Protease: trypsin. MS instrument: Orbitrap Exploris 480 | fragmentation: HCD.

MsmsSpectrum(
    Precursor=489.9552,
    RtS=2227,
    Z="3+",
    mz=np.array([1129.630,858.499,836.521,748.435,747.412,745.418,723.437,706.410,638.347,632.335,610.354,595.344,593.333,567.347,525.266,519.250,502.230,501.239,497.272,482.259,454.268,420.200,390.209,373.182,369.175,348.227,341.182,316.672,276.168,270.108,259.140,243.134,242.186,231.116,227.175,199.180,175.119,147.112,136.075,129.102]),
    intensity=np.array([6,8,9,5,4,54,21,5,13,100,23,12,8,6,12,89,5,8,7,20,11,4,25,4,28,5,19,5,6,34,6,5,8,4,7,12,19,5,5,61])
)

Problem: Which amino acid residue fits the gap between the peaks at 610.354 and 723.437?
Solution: The residue mass of leucine or isoleucine (L/I) is 113.084, which matches the gap of 113.083.

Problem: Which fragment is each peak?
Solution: y1 +R = 175.12 | y2 +T = 276.17 | y3 +N = 390.21 | y4 +E = 519.25 | y5 +I = 632.34 | y5^2 = 316.67 | y6 +L = 745.42 | y7 +L = 858.50 | b2 +LK = 242.19 | b6 = 610.35 | b7 +L = 723.44 | b8 +L = 836.52 | y2-NH3 = 259.14 | y3-NH3 = 373.18 | y4-H2O = 501.24 | b6-NH3 = 593.33 | b7-NH3 = 706.41 | int. LL-CO = 199.18 | int. LL = 227.18 | int. IE = 243.13 | int. PGD = 270.11 | int. PGDV = 369.18 | int. PGDVL = 482.26 | int. PGDVLL = 595.34

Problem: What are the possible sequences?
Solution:
- LKPGDVLLIENTR (probable)

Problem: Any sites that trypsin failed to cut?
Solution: Zero missed sites.

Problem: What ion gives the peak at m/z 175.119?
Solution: The m/z 175.119 peak is y1, meaning the last residue (R), charge 1+.

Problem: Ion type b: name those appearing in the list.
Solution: b2, b6, b7 and b8.